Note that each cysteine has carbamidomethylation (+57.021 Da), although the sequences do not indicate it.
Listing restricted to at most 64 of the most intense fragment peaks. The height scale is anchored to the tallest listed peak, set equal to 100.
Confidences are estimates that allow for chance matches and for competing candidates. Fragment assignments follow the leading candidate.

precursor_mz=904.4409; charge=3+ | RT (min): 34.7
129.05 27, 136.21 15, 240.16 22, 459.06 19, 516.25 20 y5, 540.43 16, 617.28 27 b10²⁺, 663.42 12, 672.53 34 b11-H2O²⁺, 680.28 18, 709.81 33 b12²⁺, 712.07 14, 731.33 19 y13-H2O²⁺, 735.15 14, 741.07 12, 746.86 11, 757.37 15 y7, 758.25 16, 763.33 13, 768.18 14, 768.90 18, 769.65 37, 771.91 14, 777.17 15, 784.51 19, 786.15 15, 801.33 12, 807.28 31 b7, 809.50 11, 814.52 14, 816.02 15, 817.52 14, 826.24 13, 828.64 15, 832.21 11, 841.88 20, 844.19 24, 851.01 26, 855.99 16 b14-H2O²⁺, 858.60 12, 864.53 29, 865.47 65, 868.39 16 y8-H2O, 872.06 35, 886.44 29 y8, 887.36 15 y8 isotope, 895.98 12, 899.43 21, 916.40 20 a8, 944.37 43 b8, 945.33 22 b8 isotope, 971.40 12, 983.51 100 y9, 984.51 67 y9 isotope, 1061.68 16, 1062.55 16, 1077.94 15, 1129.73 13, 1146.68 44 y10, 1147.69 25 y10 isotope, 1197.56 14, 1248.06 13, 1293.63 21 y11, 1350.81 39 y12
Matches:
  TGDRITYHCKEGFYPEIQGNVAR (99%)
Mods: only the fixed ones
Elemental formula: C118H179N35O37S
Precursor mass error: +3.2 ppm
Bond coverage: 10 of 22
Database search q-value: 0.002
Measured neutral mass: 2710.301 Da
Residues whose order the peaks leave open: T1-Y7, C9-K10, I17-Q18, G19-R23

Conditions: Biological source: Sus scrofa domesticus. The proteins underwent trypsin digestion. Acquired with HCD fragmentation. The fragment scans are low resolution (about ±0.5 m/z).